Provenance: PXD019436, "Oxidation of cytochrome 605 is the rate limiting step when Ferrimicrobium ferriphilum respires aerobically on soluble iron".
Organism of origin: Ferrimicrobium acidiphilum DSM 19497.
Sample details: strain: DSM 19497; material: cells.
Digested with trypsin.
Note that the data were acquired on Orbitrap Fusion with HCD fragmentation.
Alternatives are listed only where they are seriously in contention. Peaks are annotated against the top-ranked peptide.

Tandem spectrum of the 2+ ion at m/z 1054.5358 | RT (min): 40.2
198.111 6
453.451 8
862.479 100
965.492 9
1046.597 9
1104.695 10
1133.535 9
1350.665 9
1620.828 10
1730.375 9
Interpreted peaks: y8 862.479, y10 1046.597, y15 1620.828
Best hit: TDTGISWDSVALPPGPELPR 60%